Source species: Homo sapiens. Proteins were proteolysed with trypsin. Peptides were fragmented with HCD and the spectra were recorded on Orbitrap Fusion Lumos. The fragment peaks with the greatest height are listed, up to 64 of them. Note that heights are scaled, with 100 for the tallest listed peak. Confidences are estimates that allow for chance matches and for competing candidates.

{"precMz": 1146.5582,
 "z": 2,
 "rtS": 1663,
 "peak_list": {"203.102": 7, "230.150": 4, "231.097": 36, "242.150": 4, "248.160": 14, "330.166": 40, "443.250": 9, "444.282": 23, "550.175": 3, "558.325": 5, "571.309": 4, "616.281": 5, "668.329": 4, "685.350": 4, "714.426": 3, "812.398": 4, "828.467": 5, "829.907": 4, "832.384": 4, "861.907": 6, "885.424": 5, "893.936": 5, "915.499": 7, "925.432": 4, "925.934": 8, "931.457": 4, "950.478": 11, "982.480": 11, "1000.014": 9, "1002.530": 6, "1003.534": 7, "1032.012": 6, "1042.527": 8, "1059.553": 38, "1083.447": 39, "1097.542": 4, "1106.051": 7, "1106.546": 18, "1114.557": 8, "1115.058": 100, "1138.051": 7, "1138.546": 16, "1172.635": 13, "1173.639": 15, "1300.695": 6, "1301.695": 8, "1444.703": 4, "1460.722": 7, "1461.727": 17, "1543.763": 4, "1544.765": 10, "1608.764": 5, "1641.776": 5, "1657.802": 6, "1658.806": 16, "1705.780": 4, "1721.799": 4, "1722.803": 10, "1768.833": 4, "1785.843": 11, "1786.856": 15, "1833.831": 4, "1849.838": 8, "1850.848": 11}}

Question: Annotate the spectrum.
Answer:
* 248.160 = y(2)
* 444.282 = y(4)
* 558.325 = y(5)
* 714.426 = y(6)
* 828.467 = y(7)
* 915.499 = y(8)
* 1002.530 = y(9)
* 1059.553 = y(10)
* 1172.635 = y(11)
* 1300.695 = y(12)
* 1460.722 = y(13)
* 1721.799 = y(15)
* 925.432 = y(16)++
* 231.097 = b(2)
* 330.166 = b(3)
* 443.250 = b(4)
* 571.309 = b(5)
* 685.350 = b(6)
* 832.384 = b(7)
* 230.150 = y(2)-H2O
* 1042.527 = y(10)-NH3
* 1543.763 = y(14)-CH4SO
* 1657.802 = y(15)-CH4SO
* 668.329 = b(6)-NH3
* 203.102 = a(2)
* 1114.557 = precursor-CH4SO++
* 1138.051 = precursor-NH3++
* 550.175 = int(QNM(+15.99)C(+57.02))
* 925.934 = y(16)++ isotope
* 1003.534 = y(9) isotope
* 1138.546 = precursor-NH3++ isotope
* 1173.639 = y(11) isotope
* 1301.695 = y(12) isotope

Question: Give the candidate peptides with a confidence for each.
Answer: TEVLQNM(+15.99)C(+57.02)QIGSSNRNPVTK - secure

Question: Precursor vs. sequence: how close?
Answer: The expected m/z is 1146.5572, making the error +0.9 ppm.

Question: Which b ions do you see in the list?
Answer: b2, b3, b4, b5, b6 and b7.

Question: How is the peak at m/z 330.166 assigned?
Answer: Ion: b(3). m/z: 330.166. Corresponds to the first 3 residues (TEV), charge 1+.